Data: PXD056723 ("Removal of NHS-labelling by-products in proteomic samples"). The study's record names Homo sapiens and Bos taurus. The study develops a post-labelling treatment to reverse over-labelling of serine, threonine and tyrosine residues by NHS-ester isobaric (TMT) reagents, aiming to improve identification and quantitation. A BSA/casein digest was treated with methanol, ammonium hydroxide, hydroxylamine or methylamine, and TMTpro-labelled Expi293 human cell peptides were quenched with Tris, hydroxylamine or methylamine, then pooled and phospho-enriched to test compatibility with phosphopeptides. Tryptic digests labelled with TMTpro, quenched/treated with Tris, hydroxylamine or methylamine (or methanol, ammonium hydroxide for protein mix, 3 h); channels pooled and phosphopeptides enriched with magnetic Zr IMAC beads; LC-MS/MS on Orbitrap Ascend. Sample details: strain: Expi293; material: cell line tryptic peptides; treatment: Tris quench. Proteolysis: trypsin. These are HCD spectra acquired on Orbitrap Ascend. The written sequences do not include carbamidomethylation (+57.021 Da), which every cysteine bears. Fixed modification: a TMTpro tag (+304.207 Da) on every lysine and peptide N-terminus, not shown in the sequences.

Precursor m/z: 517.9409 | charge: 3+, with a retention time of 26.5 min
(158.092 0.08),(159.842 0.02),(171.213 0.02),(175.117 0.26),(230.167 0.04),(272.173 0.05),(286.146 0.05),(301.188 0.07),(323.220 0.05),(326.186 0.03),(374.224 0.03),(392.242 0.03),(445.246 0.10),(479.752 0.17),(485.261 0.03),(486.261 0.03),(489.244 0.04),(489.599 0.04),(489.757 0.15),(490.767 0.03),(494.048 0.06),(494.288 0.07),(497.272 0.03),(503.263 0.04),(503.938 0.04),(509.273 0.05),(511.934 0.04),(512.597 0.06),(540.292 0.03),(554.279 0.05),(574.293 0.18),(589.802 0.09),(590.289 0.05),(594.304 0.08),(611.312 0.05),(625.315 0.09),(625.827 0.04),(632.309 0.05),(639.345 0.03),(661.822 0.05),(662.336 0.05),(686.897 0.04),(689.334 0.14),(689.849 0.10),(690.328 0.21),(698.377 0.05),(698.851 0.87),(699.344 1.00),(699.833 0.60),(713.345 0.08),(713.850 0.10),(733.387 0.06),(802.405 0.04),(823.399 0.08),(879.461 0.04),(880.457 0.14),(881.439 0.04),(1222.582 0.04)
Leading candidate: SSDRLDEAAQR
Posterior probability: 0.90
Modifications: only the fixed ones; Chemical formula: C56[13C]7H107N19[15N]2O24; Matched intensity: 26%; Cleavages seen: 8 of 10; Observed mass: 1550.801 Da
Fragment matches: 158.092 is y1-NH3, 175.117 is y1, 286.146 is y2-NH3, 392.242 is b1, 445.246 is y4, 479.752 is y8^2, 489.757 is b6^2, 511.934 is precursor-H2O^3, 554.279 is b7^2, 574.293 is y5, 589.802 is b8^2, 594.304 is b3, 625.315 is b9^2, 689.334 is b10^2, 733.387 is b4-NH3, 802.405 is y7